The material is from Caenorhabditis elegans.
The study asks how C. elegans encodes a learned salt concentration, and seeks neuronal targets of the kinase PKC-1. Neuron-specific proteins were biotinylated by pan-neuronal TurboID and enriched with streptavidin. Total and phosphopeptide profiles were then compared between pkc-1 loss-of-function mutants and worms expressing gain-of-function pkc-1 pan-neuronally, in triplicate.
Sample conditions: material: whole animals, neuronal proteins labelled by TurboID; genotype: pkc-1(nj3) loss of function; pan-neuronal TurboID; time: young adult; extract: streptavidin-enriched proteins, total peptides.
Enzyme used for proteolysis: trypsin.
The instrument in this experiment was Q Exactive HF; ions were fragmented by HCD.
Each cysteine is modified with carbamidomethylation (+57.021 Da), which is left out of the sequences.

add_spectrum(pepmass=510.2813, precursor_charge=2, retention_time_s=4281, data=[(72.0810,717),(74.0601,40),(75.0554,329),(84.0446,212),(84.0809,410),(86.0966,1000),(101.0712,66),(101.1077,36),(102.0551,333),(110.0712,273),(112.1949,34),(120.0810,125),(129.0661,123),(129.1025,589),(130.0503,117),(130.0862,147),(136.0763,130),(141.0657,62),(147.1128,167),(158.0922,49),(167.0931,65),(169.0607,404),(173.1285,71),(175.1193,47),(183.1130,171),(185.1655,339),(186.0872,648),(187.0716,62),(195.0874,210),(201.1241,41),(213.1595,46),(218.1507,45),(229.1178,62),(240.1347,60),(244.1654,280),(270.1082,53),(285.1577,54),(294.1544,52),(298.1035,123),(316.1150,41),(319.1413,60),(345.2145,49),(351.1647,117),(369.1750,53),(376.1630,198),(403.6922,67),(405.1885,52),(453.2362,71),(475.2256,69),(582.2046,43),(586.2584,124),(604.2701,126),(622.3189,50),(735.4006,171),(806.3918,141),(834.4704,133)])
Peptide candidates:
- GQVLNYTPK: almost certain, 99%
Modified residues: none
Formula: C46H74N12O14
Error: +3.2 ppm
Share of listed intensity explained: 61%
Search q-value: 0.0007
Source protein: Succinate dehydrogenase [ubiquinone] flavoprotein subunit, mitochondrial (sdha-1, Q09508)
Protein's organism: Caenorhabditis elegans
Observed mass: 1018.548 Da
Labelled peaks:
72.0810  Imm-V
74.0601  Imm-T
84.0446  Imm-Q-NH3
84.0809  Imm-K-NH3
86.0966  Imm-L/I
101.0712  Imm-Q
101.1077  Imm-K
129.1025  y1-H2O
130.0862  y1-NH3
136.0763  Imm-Y
147.1128  y1
158.0922  a2
169.0607  b2-NH3
185.1655  internal-VL-CO
186.0872  b2
213.1595  internal-VL
244.1654  y2
285.1577  b3
345.2145  y3
622.3189  y5
735.4006  y6
834.4704  y7